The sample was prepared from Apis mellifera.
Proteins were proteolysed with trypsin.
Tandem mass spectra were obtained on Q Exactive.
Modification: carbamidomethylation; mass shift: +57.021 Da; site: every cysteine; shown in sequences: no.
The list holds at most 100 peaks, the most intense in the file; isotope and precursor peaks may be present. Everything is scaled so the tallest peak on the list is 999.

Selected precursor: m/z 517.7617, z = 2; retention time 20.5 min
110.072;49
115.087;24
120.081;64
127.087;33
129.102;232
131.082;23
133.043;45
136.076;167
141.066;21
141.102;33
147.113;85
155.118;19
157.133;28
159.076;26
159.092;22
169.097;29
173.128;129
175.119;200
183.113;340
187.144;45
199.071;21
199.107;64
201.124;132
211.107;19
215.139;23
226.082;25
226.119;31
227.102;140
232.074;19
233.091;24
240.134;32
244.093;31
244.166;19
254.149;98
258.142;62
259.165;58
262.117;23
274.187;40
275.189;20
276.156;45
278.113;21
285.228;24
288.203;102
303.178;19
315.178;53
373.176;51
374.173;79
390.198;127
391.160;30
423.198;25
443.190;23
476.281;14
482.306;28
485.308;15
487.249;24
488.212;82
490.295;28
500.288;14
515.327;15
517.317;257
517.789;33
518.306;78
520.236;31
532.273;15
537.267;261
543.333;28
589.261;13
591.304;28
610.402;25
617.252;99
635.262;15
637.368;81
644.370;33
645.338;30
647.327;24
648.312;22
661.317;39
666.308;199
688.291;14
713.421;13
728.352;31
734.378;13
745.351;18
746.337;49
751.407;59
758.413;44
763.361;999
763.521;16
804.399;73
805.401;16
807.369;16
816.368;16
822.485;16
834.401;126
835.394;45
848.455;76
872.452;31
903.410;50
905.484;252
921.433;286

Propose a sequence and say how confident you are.
ISAPEFNEK [high, 99%]

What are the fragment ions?
147.113 -> y1 +K; 276.156 -> y2 +E; 390.198 -> y3 +N; 537.267 -> y4 +F; 666.308 -> y5 +E; 763.361 -> y6 +P; 834.401 -> y7 +A; 921.433 -> y8 +S; 201.124 -> b2 +IS; 129.102 -> y1-H2O; 258.142 -> y2-H2O; 373.176 -> y3-NH3; 520.236 -> y4-NH3; 745.351 -> y6-H2O; 746.337 -> y6-NH3; 903.410 -> y8-H2O; 183.113 -> b2-H2O; 254.149 -> b3-H2O; 173.128 -> a2; 244.166 -> a3; 131.082 -> internal-SA-CO; 141.066 -> internal-SA-H2O; 141.102 -> internal-AP-CO; 159.076 -> internal-SA; 169.097 -> internal-AP; 199.107 -> internal-PE-CO; 226.082 -> internal-NE-H2O; 227.102 -> internal-PE; 244.093 -> internal-NE; 262.117 -> internal-FN; 374.173 -> internal-PEF; 391.160 -> internal-EFN; 488.212 -> internal-PEFN; 120.081 -> imm. F